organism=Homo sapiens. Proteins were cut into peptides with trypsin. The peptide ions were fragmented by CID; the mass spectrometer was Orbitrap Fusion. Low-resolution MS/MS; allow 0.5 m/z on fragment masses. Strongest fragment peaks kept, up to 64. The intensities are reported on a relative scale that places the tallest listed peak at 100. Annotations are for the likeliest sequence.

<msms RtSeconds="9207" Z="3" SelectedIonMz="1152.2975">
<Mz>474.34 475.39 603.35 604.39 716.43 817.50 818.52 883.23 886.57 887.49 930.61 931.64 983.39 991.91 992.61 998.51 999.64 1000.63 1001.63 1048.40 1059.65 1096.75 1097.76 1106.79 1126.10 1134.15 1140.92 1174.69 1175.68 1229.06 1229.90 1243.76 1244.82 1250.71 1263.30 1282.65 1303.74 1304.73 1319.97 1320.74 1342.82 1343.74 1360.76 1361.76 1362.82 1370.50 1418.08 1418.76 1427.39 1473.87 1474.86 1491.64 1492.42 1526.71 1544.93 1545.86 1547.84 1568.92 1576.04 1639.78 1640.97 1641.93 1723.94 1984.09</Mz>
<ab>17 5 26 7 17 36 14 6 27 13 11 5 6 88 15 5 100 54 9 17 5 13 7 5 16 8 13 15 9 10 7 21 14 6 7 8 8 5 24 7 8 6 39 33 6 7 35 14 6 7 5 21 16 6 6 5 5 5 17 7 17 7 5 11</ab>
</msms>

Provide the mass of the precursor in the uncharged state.
3453.871 Da. Working: subtract the proton mass 1.00728 from the m/z, then multiply by 3.

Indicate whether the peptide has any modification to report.
Yes: a TMT 6/10/11-plex tag on the N-terminus.

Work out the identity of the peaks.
[(474.34, "y4"), (475.39, "y4 M+1"), (603.35, "y5"), (604.39, "y5 M+1"), (716.43, "y6 or b5"), (817.50, "y7"), (818.52, "y7 M+1"), (883.23, "b15-H2O++"), (886.57, "b7"), (887.49, "b7 M+1"), (930.61, "y8"), (931.64, "y8 M+1"), (991.91, "b17++"), (999.64, "b8"), (1000.63, "b8 M+1"), (1048.40, "b18++"), (1059.65, "y9"), (1096.75, "b9"), (1106.79, "y20++"), (1140.92, "b20++"), (1174.69, "y10"), (1175.68, "y10 M+1"), (1229.06, "y22++"), (1243.76, "b10"), (1244.82, "b10 M+1"), (1263.30, "b22++"), (1303.74, "y11"), (1304.73, "y11 M+1"), (1319.97, "b23++"), (1360.76, "y12"), (1361.76, "y12 M+1"), (1418.08, "b25-H2O++"), (1473.87, "y13"), (1474.86, "y13 M+1"), (1491.64, "b26++"), (1544.93, "y14"), (1545.86, "y14 M+1"), (1568.92, "b13"), (1640.97, "b29++")]

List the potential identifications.
(tmt)-AQVTSGLLPFPEVTLQALGEDEITLESVLR - 0.99

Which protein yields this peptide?
Protein ELYS (AHCTF1, Q8WYP5), residues 6 to 35.